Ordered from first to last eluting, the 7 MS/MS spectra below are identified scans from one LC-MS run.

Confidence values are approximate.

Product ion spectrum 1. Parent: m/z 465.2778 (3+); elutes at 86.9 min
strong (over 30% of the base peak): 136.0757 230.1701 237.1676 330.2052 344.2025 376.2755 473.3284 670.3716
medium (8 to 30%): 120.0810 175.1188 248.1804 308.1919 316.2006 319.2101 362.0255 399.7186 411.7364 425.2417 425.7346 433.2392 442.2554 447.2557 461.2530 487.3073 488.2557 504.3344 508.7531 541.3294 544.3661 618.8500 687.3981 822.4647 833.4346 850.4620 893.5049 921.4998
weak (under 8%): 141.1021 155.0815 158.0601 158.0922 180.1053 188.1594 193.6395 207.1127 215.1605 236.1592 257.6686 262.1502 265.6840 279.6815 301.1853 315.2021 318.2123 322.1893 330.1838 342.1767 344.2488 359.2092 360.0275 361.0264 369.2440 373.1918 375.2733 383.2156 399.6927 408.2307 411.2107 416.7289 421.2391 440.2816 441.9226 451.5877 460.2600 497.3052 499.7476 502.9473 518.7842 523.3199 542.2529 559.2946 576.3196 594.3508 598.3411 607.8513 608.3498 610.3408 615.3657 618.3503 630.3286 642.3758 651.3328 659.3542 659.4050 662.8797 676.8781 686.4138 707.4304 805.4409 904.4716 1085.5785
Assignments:
136.0757 imm. Y
193.6395 b(1)++
230.1701 intact tag
237.1676 y(2)++
279.6815 b(3)++
344.2025 b(4)++
376.2755 y(1)
416.7289 b(5)-H2O++
425.7346 b(5)++
440.2816 b(2)-NH3
460.2600 y(6)-H2O++
461.2530 b(6)++
473.3284 y(2)
541.3294 b(3)-NH3
544.3661 y(3)
659.4050 a(4)
670.3716 b(4)-NH3
687.3981 b(4)
707.4304 y(4)
822.4647 a(5)
833.4346 b(5)-NH3
850.4620 b(5)
893.5049 a(6)
904.4716 b(6)-NH3
921.4998 b(6)
Best hit: [TMT6plex]-RATEYAPK[TMT6plex]
Reliability: secure
Mass error: -1.1 ppm; Observed mass: 1392.812 Da; Order not shown by the fragments: A2-T3

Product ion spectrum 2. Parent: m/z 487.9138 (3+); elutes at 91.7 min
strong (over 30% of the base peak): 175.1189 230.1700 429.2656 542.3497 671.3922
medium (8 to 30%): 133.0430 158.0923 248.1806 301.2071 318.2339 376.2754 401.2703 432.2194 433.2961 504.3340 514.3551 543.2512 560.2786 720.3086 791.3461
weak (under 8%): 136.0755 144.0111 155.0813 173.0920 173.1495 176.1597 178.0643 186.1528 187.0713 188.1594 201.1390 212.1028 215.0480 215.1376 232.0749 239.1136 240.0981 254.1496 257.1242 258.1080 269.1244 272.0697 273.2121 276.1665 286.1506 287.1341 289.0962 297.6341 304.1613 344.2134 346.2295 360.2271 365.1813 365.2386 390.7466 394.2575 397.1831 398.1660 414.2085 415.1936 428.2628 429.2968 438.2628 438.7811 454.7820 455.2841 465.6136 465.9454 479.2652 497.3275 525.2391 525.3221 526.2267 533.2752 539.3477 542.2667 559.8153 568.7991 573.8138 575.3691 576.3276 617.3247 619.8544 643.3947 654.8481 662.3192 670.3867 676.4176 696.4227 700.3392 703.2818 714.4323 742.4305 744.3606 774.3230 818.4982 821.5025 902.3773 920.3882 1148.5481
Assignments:
133.0430 imm. C(cam)
158.0923 y(1)-NH3
175.1189 y(1)
230.1700 intact tag
232.0749 internal-AC[Carbamidomethyl]
240.0981 internal-QE-H2O
257.1242 internal-QQ
258.1080 internal-QE
273.2121 a(1)
286.1506 y(2)-H2O
287.1341 y(2)-NH3
289.0962 internal-C[Carbamidomethyl]Q
301.2071 b(1)
304.1613 y(2)
401.2703 a(2)
414.2085 y(3)-H2O
415.1936 y(3)-NH3
429.2656 b(2)
432.2194 y(3)
514.3551 a(3)
525.3221 b(3)-NH3
542.2667 y(4)-H2O
542.3497 b(3)
543.2512 y(4)-NH3
560.2786 y(4)
643.3947 a(4)
671.3922 b(4)
703.2818 y(5)-NH3
714.4323 a(5)
720.3086 y(5)
742.4305 b(5)
774.3230 y(6)-NH3
791.3461 y(6)
902.3773 y(7)-H2O
920.3882 y(7)
Best hit: [TMT6plex]-AQLEAC[Carbamidomethyl]QQER
Reliability: secure
Mass error: -3.3 ppm; Observed mass: 1460.720 Da; Order not shown by the fragments: none

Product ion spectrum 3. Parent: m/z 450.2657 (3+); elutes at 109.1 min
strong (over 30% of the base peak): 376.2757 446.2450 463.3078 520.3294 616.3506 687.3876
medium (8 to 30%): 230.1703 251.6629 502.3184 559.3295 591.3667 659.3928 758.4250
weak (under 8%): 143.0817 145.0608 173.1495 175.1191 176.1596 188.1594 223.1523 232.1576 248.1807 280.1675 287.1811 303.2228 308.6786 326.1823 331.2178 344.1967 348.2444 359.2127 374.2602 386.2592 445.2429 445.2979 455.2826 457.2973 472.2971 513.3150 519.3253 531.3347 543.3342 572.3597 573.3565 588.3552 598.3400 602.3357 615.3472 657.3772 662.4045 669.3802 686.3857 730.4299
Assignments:
143.0817 internal-AA
145.0608 internal-GS
223.1523 y(2)-H2O++
230.1703 intact tag
232.1576 y(2)++
251.6629 y(3)-H2O++
287.1811 y(4)-H2O++
303.2228 a(1)
331.2178 b(1)
376.2757 y(1)
445.2979 y(2)-H2O
446.2450 b(2)
463.3078 y(2)
502.3184 y(3)-H2O
520.3294 y(3)
531.3347 a(3)
559.3295 b(3)
573.3565 y(4)-H2O
588.3552 a(4)
591.3667 y(4)
598.3400 b(4)-H2O
616.3506 b(4)
659.3928 a(5)
662.4045 y(5)
669.3802 b(5)-H2O
687.3876 b(5)
730.4299 a(6)
758.4250 b(6)
Best hit: [TMT6plex]-TDLGAAAGSK[TMT6plex]
Reliability: secure
Mass error: -0.8 ppm; Observed mass: 1347.775 Da; Order not shown by the fragments: none

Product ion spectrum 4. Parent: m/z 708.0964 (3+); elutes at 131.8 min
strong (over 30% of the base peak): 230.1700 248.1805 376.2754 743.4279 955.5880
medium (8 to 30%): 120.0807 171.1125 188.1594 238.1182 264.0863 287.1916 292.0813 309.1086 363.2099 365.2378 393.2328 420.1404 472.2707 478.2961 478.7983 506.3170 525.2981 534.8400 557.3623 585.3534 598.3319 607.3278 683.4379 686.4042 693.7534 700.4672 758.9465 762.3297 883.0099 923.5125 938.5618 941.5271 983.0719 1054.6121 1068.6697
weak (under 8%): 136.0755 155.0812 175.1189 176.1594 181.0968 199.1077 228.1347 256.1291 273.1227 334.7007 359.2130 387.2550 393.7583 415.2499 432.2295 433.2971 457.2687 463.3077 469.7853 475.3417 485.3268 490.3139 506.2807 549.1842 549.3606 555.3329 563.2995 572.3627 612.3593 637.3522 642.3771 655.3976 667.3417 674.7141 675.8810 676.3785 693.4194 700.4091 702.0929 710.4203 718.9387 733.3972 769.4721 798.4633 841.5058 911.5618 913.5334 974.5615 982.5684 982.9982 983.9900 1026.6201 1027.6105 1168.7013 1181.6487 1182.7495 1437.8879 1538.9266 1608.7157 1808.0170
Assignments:
155.0812 internal-GP
171.1125 internal-GL
181.0968 internal-PT-H2O
199.1077 internal-PT
230.1700 intact tag
238.1182 internal-TGP-H2O
256.1291 internal-TGP
287.1916 b(1)
376.2754 y(1)
387.2550 a(2)
415.2499 b(2)
469.7853 y(7)-NH3++
472.2707 b(3)
478.2961 y(7)++
478.7983 y(7)++ 13C
534.8400 y(8)++
557.3623 a(4)
585.3534 b(4)
683.4379 y(4)-NH3
686.4042 b(5)
700.4672 y(4)
702.0929 precursor-H2O+++
710.4203 y(12)-NH3++
718.9387 y(12)++
743.4279 b(6)
769.4721 y(13)++
841.5058 y(6)-NH3
913.5334 a(8)
923.5125 b(8)-H2O
938.5618 y(7)-NH3
941.5271 b(8)
955.5880 y(7)
1026.6201 a(9)
1054.6121 b(9)
1068.6697 y(8)
Best hit: [TMT6plex]-GQGLTGPTLLPGTPARK[TMT6plex]
Reliability: secure
Mass error: -0.1 ppm; Observed mass: 2121.267 Da; Order not shown by the fragments: P7-T8, P11-T13, P14-R16

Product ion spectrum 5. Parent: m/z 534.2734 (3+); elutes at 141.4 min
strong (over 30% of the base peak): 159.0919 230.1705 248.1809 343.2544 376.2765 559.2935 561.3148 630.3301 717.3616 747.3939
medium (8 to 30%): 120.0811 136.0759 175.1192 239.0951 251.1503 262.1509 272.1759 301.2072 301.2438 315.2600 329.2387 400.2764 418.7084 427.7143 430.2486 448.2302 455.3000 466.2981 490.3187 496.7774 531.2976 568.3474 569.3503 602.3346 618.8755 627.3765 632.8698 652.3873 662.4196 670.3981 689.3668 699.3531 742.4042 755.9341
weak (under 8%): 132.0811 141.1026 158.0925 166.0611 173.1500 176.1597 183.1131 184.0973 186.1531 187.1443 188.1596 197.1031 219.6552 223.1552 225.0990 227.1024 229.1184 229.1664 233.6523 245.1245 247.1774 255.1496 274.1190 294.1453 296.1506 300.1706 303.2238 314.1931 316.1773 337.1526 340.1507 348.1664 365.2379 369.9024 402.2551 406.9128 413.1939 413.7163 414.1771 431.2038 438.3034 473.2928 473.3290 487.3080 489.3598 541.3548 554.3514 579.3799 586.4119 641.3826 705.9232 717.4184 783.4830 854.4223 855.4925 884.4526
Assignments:
158.0925 y(1)-NH3
159.0919 imm. W
175.1192 y(1)
230.1705 intact tag
245.1245 y(2)-NH3
262.1509 y(2)
301.2072 b(1)
402.2551 a(2)
418.7084 b(6)-H2O++
427.7143 b(6)++
430.2486 b(2)
431.2038 y(3)-NH3
448.2302 y(3)
531.2976 a(3)
559.2935 b(3)
561.3148 y(4)
602.3346 a(4)
630.3301 b(4)
689.3668 a(5)
699.3531 b(5)-H2O
717.3616 b(5)
747.3939 y(5)
854.4223 b(6)
884.4526 y(6)
Best hit: [TMT6plex]-AEEASHWLWSR
Reliability: secure
Mass error: -0.8 ppm; Observed mass: 1599.798 Da; Order not shown by the fragments: none

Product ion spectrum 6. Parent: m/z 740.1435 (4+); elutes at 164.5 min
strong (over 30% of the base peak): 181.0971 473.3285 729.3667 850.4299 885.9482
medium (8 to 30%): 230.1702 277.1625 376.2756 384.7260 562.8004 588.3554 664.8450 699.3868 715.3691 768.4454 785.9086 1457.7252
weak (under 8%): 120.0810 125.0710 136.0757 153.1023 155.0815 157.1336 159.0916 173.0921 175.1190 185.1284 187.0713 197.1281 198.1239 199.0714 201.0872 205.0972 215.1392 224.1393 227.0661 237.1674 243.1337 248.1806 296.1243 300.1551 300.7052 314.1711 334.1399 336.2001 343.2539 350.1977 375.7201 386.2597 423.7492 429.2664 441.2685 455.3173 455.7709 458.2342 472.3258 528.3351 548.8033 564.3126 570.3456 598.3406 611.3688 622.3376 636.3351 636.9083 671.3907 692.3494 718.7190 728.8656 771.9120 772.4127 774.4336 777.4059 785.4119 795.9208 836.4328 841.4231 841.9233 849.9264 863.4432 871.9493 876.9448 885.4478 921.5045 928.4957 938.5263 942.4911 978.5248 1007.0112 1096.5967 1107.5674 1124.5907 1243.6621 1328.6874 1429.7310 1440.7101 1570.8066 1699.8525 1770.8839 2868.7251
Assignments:
120.0810 imm. F
136.0757 imm. Y
157.1336 internal-AI-CO
173.0921 internal-EA-CO
185.1284 internal-AI
187.0713 internal-GE
201.0872 internal-EA
205.0972 internal-FG
215.1392 internal-EI-CO
230.1702 intact tag
237.1674 y(2)++
243.1337 internal-EI
300.1551 internal-GEI
314.1711 internal-IEA
334.1399 internal-FGE
343.2539 b(1)
376.2756 y(1)
455.3173 y(2)-H2O
473.3285 y(2)
562.8004 b(7)++
570.3456 y(3)-H2O
588.3554 y(3)
611.3688 b(3)-NH3
636.3351 b(8)++
664.8450 b(9)++
671.3907 y(4)-CH4SO
729.3667 b(10)++
768.4454 y(5)-CH4SO
774.4336 b(4)-NH3
785.9086 b(11)++
841.4231 b(12)-H2O++
841.9233 b(12)-NH3++
850.4299 b(12)++
876.9448 b(13)-H2O++
885.9482 b(13)++
921.5045 b(5)-NH3
928.4957 y(6)-NH3
938.5263 b(5)
942.4911 b(14)++
978.5248 b(6)-NH3
1007.0112 b(15)++
1096.5967 a(7)
1107.5674 b(7)-NH3
1124.5907 b(7)
1328.6874 b(9)
1429.7310 a(10)
1440.7101 b(10)-NH3
1457.7252 b(10)
1570.8066 b(11)
1699.8525 b(12)
1770.8839 b(13)
Best hit: [TMT6plex]-IREYFGEFGEIEAIELPM[Oxidation]DPK[TMT6plex]
Reliability: probable
Mass error: +5.1 ppm; Observed mass: 2956.545 Da; Order not shown by the fragments: R2-F5, G6-E7, L16-M18

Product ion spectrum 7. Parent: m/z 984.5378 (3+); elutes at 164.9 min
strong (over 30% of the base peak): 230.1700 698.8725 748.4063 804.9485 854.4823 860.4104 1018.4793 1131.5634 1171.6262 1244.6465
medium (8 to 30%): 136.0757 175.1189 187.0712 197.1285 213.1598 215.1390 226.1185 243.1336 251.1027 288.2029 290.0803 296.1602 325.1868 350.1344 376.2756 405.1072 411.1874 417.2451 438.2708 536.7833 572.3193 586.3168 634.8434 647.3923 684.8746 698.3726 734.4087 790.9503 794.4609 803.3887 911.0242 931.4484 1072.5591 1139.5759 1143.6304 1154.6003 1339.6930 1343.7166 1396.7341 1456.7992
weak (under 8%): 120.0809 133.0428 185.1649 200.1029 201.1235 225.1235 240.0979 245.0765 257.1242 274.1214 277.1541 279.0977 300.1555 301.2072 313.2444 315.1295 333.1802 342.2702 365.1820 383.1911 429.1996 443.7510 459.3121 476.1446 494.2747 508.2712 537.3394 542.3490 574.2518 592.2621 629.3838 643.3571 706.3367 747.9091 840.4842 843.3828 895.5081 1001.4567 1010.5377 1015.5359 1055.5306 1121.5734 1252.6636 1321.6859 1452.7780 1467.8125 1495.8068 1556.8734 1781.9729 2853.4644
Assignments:
175.1189 y(1)
185.1649 internal-VL-CO
187.0712 internal-EG
197.1285 internal-VP
201.1235 internal-IS
213.1598 internal-VL
215.1390 internal-EI-CO
225.1235 internal-EI-H2O
226.1185 internal-PQ
230.1700 intact tag
243.1336 internal-EI
245.0765 internal-DE
288.2029 y(2)
301.2072 b(1)
325.1868 internal-VPQ
383.1911 internal-EGVP
417.2451 y(3)
438.2708 internal-PQVL
443.7510 b(7)++
508.2712 b(8)++
536.7833 b(9)++
537.3394 internal-PQVLV
586.3168 b(10)++
634.8434 b(11)++
698.8725 b(12)++
706.3367 y(6)
748.4063 b(13)++
803.3887 y(7)
804.9485 b(14)++
843.3828 y(8)-NH3
854.4823 b(15)++
860.4104 y(8)
911.0242 b(16)++
931.4484 y(9)
1001.4567 y(10)-NH3
1015.5359 b(8)
1018.4793 y(10)
1055.5306 b(9)-NH3
1072.5591 b(9)
1131.5634 y(11)
1143.6304 a(10)
1154.6003 b(10)-NH3
1171.6262 b(10)
1244.6465 y(12)
1343.7166 y(13)
1396.7341 b(12)
1456.7992 y(14)
1467.8125 a(13)
1495.8068 b(13)
Best hit: [TMT6plex]-AGGSRVEEGVPQVLVLISAGPSSDEIR
Reliability: secure
Mass error: -0.4 ppm; Observed mass: 2950.592 Da; Order not shown by the fragments: G2-E7, S22-D24

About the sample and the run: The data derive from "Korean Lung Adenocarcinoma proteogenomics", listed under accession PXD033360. The sample under study is from Homo sapiens. Sample details: material: lung tissue; clinical group: never-smoker lung adenocarcinoma without EGFR or ALK alteration; extract: tryptic peptides, high-pH reversed-phase fraction, global proteome; fraction: 18. Digestion enzyme: trypsin. Instrument: Q Exactive, HCD.